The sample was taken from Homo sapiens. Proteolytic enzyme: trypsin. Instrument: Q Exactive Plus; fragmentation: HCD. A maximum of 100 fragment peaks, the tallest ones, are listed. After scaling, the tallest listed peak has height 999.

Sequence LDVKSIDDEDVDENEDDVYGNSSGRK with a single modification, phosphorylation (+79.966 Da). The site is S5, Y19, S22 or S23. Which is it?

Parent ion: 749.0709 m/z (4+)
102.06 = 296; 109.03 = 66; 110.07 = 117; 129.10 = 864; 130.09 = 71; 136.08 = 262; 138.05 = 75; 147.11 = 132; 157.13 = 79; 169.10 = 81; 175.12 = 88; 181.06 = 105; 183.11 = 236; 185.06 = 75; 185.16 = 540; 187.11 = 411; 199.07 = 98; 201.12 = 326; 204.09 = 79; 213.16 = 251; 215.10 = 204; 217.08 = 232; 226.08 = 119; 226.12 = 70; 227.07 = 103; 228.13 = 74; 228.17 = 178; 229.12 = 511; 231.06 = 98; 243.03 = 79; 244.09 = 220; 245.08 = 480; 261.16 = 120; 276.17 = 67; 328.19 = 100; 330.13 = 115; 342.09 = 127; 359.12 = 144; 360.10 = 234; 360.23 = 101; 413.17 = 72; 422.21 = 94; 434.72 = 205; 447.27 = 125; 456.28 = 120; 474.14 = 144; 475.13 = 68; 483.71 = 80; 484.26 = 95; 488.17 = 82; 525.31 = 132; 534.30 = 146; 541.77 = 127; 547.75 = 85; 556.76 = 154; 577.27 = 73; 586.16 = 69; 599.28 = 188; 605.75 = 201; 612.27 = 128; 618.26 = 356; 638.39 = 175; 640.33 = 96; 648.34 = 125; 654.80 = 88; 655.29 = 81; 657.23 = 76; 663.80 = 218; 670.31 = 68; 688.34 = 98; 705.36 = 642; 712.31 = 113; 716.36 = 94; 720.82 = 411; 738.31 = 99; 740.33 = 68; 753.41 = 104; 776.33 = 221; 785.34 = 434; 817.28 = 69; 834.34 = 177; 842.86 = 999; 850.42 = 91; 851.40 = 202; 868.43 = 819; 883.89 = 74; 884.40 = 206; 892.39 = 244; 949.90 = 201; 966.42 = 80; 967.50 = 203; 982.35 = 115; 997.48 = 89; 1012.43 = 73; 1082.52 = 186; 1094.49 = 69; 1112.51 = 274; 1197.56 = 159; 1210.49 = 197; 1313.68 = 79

The site of modification is S5; the peptide is LDVKS(ph)IDDEDVDENEDDVYGNSSGRK. y13++ at 720.82, y15++ at 842.86 and y16++ at 892.39 can be matched with the modification on S5, but not with it on Y19. When tested against y7+ at 705.36, y13++ at 720.82 and y15++ at 842.86, the placement at S5 holds and the placement at S22 does not. When tested against y7+ at 705.36, y13++ at 720.82 and y15++ at 842.86, the placement at S5 holds and the placement at S23 does not.

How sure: 0.99
Ions assigned: 102.06: immonium E | 129.10: y1-H2O+ | 130.09: y1-NH3+ | 136.08: immonium Y | 147.11: y1+ | 187.11: internal-DV-CO | 201.12: a2+ | 215.10: internal-DV | 217.08: internal-DE-CO | 226.08: internal-EN-H2O | 227.07: internal-DE-H2O | 228.17: internal-VK | 229.12: b2+ | 231.06: internal-DD | 244.09: internal-EN | 245.08: internal-DE | 328.19: b3+ | 330.13: internal-DVD | 342.09: internal-DDE-H2O | 359.12: internal-DEN | 360.10: internal-DDE | 360.23: y3+ | 434.72: y8++ | 447.27: y4+ | 456.28: b4+ | 474.14: internal-NEDD | 475.13: internal-DDED | 483.71: b8++ | 484.26: y9++ | 488.17: internal-DENE | 525.31: b5-H3PO4+ | 534.30: y5+ | 541.77: y10++ | 556.76: b10-H3PO4++ | 599.28: y11++ | 605.75: b10++ | 638.39: b6-H3PO4+ | 648.34: y6+ | 654.80: y12-H2O++ | 655.29: b11++ | 663.80: y12++ | 688.34: y7-NH3+ | 705.36: y7+ | 712.31: y13-NH3++ | 720.82: y13++ | 753.41: b7-H3PO4+ | 776.33: y14-H2O++ | 785.34: y14++ | 834.34: b14++ | 842.86: y15++ | 850.42: y8-H2O+ | 851.40: b7+ | 868.43: y8+ | 883.89: y16-NH3++ | 892.39: y16++ | 949.90: y17++ | 966.42: b8+ | 967.50: y9+ | 997.48: b9-H3PO4+ | 1082.52: y10+ | 1112.51: b10-H3PO4+ | 1197.56: y11+ | 1210.49: b10+